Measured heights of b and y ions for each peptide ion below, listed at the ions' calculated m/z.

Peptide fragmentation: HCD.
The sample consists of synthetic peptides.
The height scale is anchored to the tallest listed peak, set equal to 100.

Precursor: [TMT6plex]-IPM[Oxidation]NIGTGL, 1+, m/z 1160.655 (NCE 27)
343.254	50	b1
440.307	2	b2
460.277	1	y5
574.320	5	y6
587.342	5	b3
701.385	9	b4
814.469	22	b5
818.408	100	y8
871.491	5	b6
972.539	9	b7
1029.560	4	b8

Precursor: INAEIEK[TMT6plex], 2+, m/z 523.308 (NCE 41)
228.134	61	b2
299.171	23	b3
376.276	77	y1
428.214	3	b4
505.318	100	y2
618.402	72	y3
747.445	25	y4
818.482	29	y5
932.525	10	y6

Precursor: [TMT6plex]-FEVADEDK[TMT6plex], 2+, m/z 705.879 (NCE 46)
376.276	52	y1
377.239	50	b1
491.303	10	y2
506.281	100	b2
605.350	22	b3
620.345	15	y3
676.387	8	b4
735.372	5	y4
791.414	20	b5
806.409	9	y5
905.478	3	y6
920.456	3	b6
1035.483	5	b7

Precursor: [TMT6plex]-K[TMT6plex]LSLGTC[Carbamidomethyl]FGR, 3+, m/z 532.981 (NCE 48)
175.119	100	y1
232.140	18	y2
294.218	47	b1++
350.760	27	b2++
379.209	22	y3
394.276	75	b3++
450.818	32	b4++
479.328	68	b5++
529.852	20	b6++
539.240	15	y4
587.428	12	b1
609.868	5	b7++
640.287	9	y5
697.309	29	y6
787.544	6	b3
810.393	13	y7
897.425	21	y8
1010.509	15	y9

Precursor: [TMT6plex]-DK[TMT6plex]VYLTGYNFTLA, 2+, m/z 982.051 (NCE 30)
203.139	5	y2
304.187	3	y3
345.197	6	b1
589.863	11	b6++
618.374	12	b7++
699.905	27	b8++
702.455	2	b2
756.927	100	b9++
801.523	6	b3
830.461	65	b10++
880.985	88	b11++
937.527	19	b12++
964.587	7	b4
1077.671	9	b5
1178.719	7	b6
1235.740	4	b7
1398.803	8	b8
1512.846	6	b9

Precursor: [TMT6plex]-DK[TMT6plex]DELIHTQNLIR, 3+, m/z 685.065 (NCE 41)
175.119	100	y1
288.203	10	y2
345.197	27	b1
351.731	5	b2++
401.287	6	y3
409.245	82	b3++
441.251	3	y7++
473.766	97	b4++
515.330	10	y4
530.308	63	b5++
586.850	50	b6++
643.389	19	y5
655.379	13	b7++
705.903	5	b8++
744.436	47	y6
769.933	5	b9++
817.482	18	b3
826.954	3	b10++
854.999	10	y12++
881.495	40	y7
883.496	5	b11++
946.525	23	b4
994.579	16	y8
1059.609	19	b5
1107.663	6	y9
1172.693	10	b6
1236.706	15	y10
1351.733	5	y11

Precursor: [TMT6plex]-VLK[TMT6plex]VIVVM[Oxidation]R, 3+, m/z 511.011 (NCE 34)
175.119	48	y1
329.239	18	b1
400.294	26	b3++
421.223	2	y3
442.323	7	b2
449.828	42	b4++
506.370	86	b5++
520.291	6	y4
545.354	6	y7++
555.904	100	b6++
601.896	17	y8++
605.439	79	b7++
633.375	2	y5
678.956	16	b8++
732.444	2	y6

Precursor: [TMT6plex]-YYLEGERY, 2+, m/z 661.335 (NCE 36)
182.081	19	y1
338.182	68	y2
393.234	65	b1
524.246	77	y4
556.297	100	b2
570.798	38	b7++
653.289	20	y5
669.381	87	b3
766.373	56	y6
798.424	96	b4
855.445	66	b5
929.436	98	y7
984.488	71	b6

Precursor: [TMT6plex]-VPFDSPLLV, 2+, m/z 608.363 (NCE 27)
118.086	2	y1
231.170	36	y2
329.239	10	b1
441.307	10	y4
688.387	14	b4
775.419	61	b5
985.556	100	b7
1098.640	5	b8

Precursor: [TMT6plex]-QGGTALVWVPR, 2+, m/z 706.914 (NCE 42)
175.119	53	y1
272.172	100	y2
358.229	44	b1
371.240	15	y3
415.250	11	b2
472.272	11	b3
557.319	16	y4
573.319	27	b4
644.357	81	b5
656.388	7	y5
757.441	85	b6
769.472	4	y6
840.509	6	y7
856.509	52	b7
941.557	2	y8
998.578	4	y9
1042.588	6	b8
1055.600	12	y10